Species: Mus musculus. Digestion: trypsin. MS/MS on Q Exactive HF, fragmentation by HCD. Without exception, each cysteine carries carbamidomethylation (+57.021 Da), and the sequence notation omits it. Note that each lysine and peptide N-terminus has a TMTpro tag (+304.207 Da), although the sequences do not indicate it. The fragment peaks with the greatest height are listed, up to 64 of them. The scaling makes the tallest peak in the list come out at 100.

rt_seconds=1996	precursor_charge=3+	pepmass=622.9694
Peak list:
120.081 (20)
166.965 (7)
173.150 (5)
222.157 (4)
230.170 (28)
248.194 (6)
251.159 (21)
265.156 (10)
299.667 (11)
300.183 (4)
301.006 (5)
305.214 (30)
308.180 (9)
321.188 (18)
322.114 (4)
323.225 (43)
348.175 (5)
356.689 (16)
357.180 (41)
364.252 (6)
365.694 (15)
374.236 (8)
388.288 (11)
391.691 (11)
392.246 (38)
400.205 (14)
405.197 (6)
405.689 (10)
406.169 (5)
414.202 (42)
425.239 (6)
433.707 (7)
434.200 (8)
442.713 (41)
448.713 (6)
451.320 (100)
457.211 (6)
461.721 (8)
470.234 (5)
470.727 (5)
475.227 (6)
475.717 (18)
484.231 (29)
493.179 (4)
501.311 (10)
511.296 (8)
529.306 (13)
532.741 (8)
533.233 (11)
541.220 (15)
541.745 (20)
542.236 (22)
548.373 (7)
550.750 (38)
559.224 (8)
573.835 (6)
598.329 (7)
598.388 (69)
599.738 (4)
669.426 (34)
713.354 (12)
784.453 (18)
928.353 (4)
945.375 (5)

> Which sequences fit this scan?
SHS(ph)DNGTDAFK
Confidence in the match: very strong, 99%

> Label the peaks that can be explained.
y1	451.320
y2	598.388
y3	669.426
y4	784.453
b1	392.246
b2	529.306
b2^2	265.156
b4^2	406.169
b8^2	599.738
b2-18	511.296
b3-98	598.329
b3-98^2	299.667
b4-98	713.354
b4-98^2	357.180
b5-98^2	414.202
b6-98^2	442.713
b8-98^2	550.750
a1	364.252
a2	501.311
immonium F	120.081
intact tag	305.214

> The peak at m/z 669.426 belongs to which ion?
m/z 669.426 is identified as y3, representing the last 3 residues (AFK), charge 1+.

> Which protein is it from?
Sorbin and SH3 domain-containing protein 2 (Sorbs2, Q3UTJ2), residues 237 to 247.

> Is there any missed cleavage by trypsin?
It has none.